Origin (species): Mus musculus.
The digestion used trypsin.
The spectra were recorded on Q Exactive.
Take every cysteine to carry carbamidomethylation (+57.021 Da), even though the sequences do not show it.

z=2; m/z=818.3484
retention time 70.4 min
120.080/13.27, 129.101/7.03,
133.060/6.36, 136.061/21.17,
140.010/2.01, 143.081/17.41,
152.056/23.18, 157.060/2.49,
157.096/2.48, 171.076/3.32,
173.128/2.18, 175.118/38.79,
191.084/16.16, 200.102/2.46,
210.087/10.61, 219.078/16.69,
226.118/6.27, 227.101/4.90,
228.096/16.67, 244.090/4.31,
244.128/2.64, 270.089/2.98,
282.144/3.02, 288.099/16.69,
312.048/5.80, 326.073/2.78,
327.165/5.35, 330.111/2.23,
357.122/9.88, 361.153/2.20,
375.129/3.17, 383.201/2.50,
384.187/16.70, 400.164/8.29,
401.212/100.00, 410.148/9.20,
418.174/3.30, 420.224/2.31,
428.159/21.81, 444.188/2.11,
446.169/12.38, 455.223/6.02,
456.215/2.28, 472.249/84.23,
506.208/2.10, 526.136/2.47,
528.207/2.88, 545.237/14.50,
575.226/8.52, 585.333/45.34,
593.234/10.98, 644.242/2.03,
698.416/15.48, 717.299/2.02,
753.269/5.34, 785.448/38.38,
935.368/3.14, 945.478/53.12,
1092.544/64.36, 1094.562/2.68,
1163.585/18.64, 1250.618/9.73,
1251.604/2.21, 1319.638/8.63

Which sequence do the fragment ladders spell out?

Neutral precursor mass: 1634.682 Da, from m/z 818.3484 at charge 2+.

y series, read from the C-terminus, starting from water plus a proton (19.018):
y1 175.118: +156.100 = R
y3 401.212: +226.094 = possibly E + P (order not shown)
y4 472.249: +71.037 = A
y5 585.333: +113.084 = L/I
y6 698.416: +113.083 = L/I
y7 785.448: +87.032 = S
y8 945.478: +160.030 = C(+57.02)
y9 1092.544: +147.066 = F
y10 1163.585: +71.041 = A
y11 1250.618: +87.033 = S
Taking the last y ion from MH+ leaves 385.07 = unidentified residues

The steps fix {385.07}SAFCSLLA{226.094}R, where a mass stands for residues that they leave open. Read L as L or I.

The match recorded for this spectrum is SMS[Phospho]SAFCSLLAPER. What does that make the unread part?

385.07 Da is SMS[Phospho], whose residues add up to 385.071.
226.094 Da is PE, whose residues add up to 226.095.
The peptide's calculated mass is 1634.683 Da.

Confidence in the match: 0.98
Matched peaks: {"120.080": "imm F", "175.118": "y1", "191.084": "a2", "219.078": "b2", "227.101": "int(PE)", "288.099": "b3-H3PO4", "326.073": "int(S[Phospho]SA)", "361.153": "int(CSL)", "375.129": "b4-H3PO4", "383.201": "y3-H2O", "384.187": "y3-NH3", "401.212": "y3", "446.169": "b5-H3PO4", "455.223": "y4-NH3", "472.249": "y4", "526.136": "b5-H2O", "585.333": "y5", "593.234": "b6-H3PO4", "698.416": "y6", "753.269": "b7-H3PO4", "785.448": "y7", "945.478": "y8", "1092.544": "y9", "1163.585": "y10", "1250.618": "y11", "1319.638": "y12-H3PO4"}